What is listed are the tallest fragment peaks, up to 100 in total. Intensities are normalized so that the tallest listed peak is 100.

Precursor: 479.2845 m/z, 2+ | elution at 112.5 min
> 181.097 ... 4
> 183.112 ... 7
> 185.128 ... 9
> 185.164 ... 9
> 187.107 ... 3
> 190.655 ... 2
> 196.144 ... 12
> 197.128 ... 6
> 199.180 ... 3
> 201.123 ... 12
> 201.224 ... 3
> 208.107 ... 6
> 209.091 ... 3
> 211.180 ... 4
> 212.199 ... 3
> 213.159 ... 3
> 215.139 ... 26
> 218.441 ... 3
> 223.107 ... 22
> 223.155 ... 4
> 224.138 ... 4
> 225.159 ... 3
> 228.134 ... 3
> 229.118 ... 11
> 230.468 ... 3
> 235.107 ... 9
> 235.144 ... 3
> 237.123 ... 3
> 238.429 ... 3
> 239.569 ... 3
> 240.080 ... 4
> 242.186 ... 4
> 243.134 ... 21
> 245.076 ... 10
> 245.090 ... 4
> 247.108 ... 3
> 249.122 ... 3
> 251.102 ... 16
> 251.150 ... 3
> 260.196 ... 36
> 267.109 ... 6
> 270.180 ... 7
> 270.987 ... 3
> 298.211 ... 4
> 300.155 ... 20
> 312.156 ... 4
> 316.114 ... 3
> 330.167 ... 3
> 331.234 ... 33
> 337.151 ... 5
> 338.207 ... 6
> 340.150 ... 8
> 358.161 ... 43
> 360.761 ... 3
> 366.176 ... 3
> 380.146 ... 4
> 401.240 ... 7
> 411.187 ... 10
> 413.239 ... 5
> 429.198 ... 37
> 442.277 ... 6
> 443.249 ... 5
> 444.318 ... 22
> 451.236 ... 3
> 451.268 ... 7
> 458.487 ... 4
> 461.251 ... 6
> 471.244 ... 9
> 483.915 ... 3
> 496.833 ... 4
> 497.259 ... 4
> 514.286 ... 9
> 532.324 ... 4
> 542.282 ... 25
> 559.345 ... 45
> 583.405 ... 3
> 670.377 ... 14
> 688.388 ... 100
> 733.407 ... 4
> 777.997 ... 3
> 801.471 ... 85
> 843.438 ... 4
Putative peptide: GVIEDIALK (prob. 99%)
Modified residues: none
Formula: C43H76N10O14
Calculated mass: 956.5542 Da
Precursor mass error: +0.2 ppm
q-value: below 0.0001
Protein: Carboxyl-terminal protease (ctpA-1, Q8KD83)
Species: Chlorobaculum tepidum
Order not fixed by the main ion series: G1-V2, L8-K9
Marked peaks:
* 185.128 = internal IA
* 185.164 = internal VI-28
* 201.123 = internal DI-28
* 213.159 = internal VI
* 215.139 = internal IE-28
* 229.118 = internal DI
* 242.186 = a3
* 243.134 = internal IE
* 245.076 = internal ED
* 260.196 = y2
* 270.180 = b3
* 298.211 = internal IAL
* 300.155 = internal DIA
* 331.234 = y3
* 340.150 = internal IED-18
* 358.161 = internal IED
* 401.240 = y7^2
* 413.239 = internal DIAL
* 429.198 = internal EDIA
* 444.318 = y4
* 471.244 = internal IEDI
* 559.345 = y5
* 670.377 = y6-18
* 688.388 = y6
* 801.471 = y7

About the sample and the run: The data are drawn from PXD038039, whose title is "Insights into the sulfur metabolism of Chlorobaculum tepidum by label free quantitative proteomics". The sample originates from Chlorobaculum tepidum TLS. Conditions of this sample: material: whole cell lysate; time: 20 hours post incubation. Protease for the digest: trypsin. Precursors were fragmented using HCD.